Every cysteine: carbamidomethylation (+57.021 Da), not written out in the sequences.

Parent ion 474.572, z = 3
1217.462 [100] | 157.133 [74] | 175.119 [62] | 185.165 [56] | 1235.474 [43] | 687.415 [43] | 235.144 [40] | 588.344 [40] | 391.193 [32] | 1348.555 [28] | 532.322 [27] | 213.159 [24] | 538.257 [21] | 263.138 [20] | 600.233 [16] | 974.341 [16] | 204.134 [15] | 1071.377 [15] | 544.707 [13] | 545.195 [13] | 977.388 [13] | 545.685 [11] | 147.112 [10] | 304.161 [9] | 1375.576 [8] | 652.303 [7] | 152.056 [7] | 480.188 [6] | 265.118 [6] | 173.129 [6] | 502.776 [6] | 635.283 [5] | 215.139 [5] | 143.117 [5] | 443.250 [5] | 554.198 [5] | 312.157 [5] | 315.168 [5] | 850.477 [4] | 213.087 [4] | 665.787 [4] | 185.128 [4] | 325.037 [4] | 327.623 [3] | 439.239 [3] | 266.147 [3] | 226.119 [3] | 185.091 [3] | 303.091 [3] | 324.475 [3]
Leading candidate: LVETVNNNFSER
Chance of being right: 99%
Molecular formula: C60H96N18O22; Calculated monoisotopic mass: 1420.6947 Da; Cleavages seen: 7 of 11; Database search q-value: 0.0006; Protein: Large ribosomal subunit protein eL8 (rpl-7A, Q966C6); Protein positions: 219-230; Residues the ladder does not order: L1-V2, E3-T4, V5-N7
Fragment annotation:
1217.462 [100] ? | 157.133 [74] ? | 175.119 [62] y1 | 185.165 [56] a2 | 1235.474 [43] ? | 687.415 [43] ? | 235.144 [40] ? | 588.344 [40] ? | 391.193 [32] y3 | 1348.555 [28] ? | 532.322 [27] ? | 213.159 [24] b2 | 538.257 [21] y4 | 263.138 [20] ? | 600.233 [16] ? | 974.341 [16] ? | 204.134 [15] ? | 1071.377 [15] ? | 544.707 [13] ? | 545.195 [13] ? | 977.388 [13] ? | 545.685 [11] ? | 147.112 [10] ? | 304.161 [9] y2 | 1375.576 [8] ? | 652.303 [7] y5 | 152.056 [7] ? | 480.188 [6] ? | 265.118 [6] ? | 173.129 [6] ? | 502.776 [6] ? | 635.283 [5] y5-NH3 | 215.139 [5] ? | 143.117 [5] ? | 443.250 [5] b4 | 554.198 [5] ? | 312.157 [5] ? | 315.168 [5] internal-TVN | 850.477 [4] ? | 213.087 [4] ? | 665.787 [4] ? | 185.128 [4] ? | 325.037 [4] ? | 327.623 [3] ? | 439.239 [3] ? | 266.147 [3] ? | 226.119 [3] ? | 185.091 [3] ? | 303.091 [3] ? | 324.475 [3] ?

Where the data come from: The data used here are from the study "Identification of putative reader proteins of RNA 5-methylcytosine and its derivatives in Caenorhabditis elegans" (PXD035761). The origin of the sample is Caenorhabditis elegans. Recorded for this sample: material: whole worm lysate, RNA bait pulldown; time: gravid adult; medium: NGM plates with E. coli HB101. Protein digestion was performed with trypsin. Data acquired on Q Exactive. Where isotope peaks gave a fragment's charge, it was converted to its singly charged m/z.